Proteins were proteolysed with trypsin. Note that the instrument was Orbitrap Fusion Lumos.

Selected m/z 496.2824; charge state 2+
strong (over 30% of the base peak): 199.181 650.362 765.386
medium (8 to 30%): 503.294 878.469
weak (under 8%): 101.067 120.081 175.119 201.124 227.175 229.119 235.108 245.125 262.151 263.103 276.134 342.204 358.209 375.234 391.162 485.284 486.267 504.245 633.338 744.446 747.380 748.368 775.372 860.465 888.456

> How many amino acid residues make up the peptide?
8 residues.

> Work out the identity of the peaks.
175.119 = y1 | 262.151 = y2 | 375.234 = y3 | 503.294 = y4 | 650.362 = y5 | 765.386 = y6 | 878.469 = y7 | 227.175 = b2 | 342.204 = b3 | 245.125 = y2-NH3 | 358.209 = y3-NH3 | 485.284 = y4-H2O | 486.267 = y4-NH3 | 633.338 = y5-NH3 | 747.380 = y6-H2O | 748.368 = y6-NH3 | 860.465 = y7-H2O | 199.181 = a2 | 201.124 = internal-IS | 229.119 = internal-LD | 235.108 = internal-DF-CO | 263.103 = internal-DF | 276.134 = internal-FQ | 391.162 = internal-DFQ | 504.245 = internal-LDFQ | 120.081 = imm(F)

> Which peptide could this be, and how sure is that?
* LLDFQISR (99%)

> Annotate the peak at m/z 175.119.
m/z 175.119 represents y1, namely the last residue (R), charge 1+.

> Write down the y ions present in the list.
y1, y2, y3, y4, y5, y6 and y7.

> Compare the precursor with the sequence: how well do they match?
Calculation gives m/z 496.2822, hence an error of +0.4 ppm.